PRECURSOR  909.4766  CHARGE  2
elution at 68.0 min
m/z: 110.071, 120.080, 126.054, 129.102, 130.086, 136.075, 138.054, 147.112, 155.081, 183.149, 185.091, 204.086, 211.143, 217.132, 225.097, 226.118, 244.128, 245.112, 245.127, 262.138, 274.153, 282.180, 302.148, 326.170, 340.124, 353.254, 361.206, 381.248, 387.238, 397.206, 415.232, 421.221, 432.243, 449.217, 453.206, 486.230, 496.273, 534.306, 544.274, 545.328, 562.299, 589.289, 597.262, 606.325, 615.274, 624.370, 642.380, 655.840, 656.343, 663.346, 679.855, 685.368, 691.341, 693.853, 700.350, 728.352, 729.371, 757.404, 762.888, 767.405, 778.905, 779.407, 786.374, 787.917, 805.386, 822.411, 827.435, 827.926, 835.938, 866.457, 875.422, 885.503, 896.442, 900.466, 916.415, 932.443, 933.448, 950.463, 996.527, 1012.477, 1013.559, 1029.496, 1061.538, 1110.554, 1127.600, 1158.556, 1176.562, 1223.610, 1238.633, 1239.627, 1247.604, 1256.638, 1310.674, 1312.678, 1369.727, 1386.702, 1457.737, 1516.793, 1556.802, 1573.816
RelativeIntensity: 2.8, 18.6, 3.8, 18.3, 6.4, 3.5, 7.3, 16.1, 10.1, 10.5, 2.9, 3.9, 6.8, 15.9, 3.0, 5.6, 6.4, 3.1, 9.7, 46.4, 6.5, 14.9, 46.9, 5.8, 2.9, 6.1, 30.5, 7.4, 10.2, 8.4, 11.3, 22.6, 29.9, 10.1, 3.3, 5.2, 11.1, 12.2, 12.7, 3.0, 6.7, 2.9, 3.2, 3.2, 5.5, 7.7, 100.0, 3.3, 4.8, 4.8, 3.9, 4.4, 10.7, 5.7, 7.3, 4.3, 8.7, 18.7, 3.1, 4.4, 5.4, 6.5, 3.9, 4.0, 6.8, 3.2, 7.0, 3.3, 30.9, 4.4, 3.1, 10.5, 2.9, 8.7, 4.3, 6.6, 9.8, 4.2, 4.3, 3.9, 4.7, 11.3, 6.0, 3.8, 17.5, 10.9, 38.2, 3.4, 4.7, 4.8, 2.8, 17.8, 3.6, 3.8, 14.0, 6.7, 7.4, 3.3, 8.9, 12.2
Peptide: FPGFLENQKDPLAVDK
Match confidence: 99%
Competing matches: none
Modified residues: none | Chemical formula: C84H128N20O25 | Error: +1.5 ppm | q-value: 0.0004 | Protein: Protein S100-A10 (S100A10, P60903) | Residues: 39-54 | Protein's organism: Homo sapiens | Precursor neutral mass: 1816.939 Da | Order not shown by the fragments: none
Fragment annotation: 120.080 is imm(F) | 129.102 is y1-H2O | 130.086 is y1-NH3 | 147.112 is y1 | 155.081 is internal PG | 183.149 is internal PL-CO | 211.143 is internal PL | 217.132 is a2 | 244.128 is y2-H2O | 245.112 is y2-NH3 | 245.127 is b2 | 262.138 is y2 | 274.153 is a3 | 282.180 is internal PLA | 302.148 is b3 | 326.170 is internal DPL | 361.206 is y3 | 381.248 is internal PLAV | 397.206 is internal DPLA | 415.232 is internal PGFL | 421.221 is a4 | 432.243 is y4 | 449.217 is b4 | 486.230 is internal NQKD | 496.273 is internal PLAVD | 534.306 is a5 | 544.274 is internal PGFLE | 545.328 is y5 | 562.299 is b5 | 624.370 is y6-H2O | 642.380 is y6 | 663.346 is a6 | 685.368 is y12^2 | 691.341 is b6 | 693.853 is b12^2 | 729.371 is b13^2 | 757.404 is y7 | 778.905 is b14^2 | 779.407 is b14^2+i | 805.386 is b7 | 835.938 is y15^2 | 885.503 is y8 | 900.466 is prec-H2O^2 | 916.415 is b8-NH3 | 933.448 is b8 | 996.527 is y9-NH3 | 1013.559 is y9 | 1061.538 is b9 | 1127.600 is y10 | 1158.556 is b10-H2O | 1176.562 is b10 | 1238.633 is y11-H2O | 1239.627 is y11-NH3 | 1256.638 is y11 | 1369.727 is y12 | 1386.702 is b12 | 1457.737 is b13 | 1516.793 is y13 | 1556.802 is b14 | 1573.816 is y14

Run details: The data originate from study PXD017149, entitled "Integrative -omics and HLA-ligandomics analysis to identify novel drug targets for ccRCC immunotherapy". Material from Homo sapiens was analysed. These are peptides measured without any protease digest. Spectra were acquired by HCD fragmentation; the instrument was LTQ Orbitrap.